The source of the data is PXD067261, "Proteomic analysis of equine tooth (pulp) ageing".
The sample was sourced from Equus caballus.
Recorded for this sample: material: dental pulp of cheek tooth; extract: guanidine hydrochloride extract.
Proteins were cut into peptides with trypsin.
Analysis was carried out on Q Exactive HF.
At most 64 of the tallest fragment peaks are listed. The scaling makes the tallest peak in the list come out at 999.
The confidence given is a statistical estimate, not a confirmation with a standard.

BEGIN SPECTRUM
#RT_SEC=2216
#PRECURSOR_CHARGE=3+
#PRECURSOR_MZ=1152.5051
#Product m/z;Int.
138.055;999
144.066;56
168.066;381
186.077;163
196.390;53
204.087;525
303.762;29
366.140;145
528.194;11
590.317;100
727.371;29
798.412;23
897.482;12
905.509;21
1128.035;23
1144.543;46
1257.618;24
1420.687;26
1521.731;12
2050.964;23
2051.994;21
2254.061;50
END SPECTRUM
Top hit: SSLNQTYIC(+57.02)SVAHPASSTK plus an N-glycan near 1404 Da; its composition is open, taking the precursor as the M+1 isotope peak - probable, 90%
Observed mass: 3454.493 Da
Assignments:
- HexNAc fragment oxonium, 138.055
- HexNAc fragment oxonium, 144.066
- HexNAc-2H2O oxonium, 168.066
- HexNAc-H2O oxonium, 186.077
- HexNAc oxonium, 204.087
- HexHexNAc oxonium, 366.140
- Hex2HexNAc oxonium, 528.194
- y6, 590.317
- y7, 727.371
- y8, 798.412
- y9, 897.482
- y11, 1144.543
- y12, 1257.618
- y13, 1420.687
- y14, 1521.731
- Y0, 2050.964
- Y1, 2254.061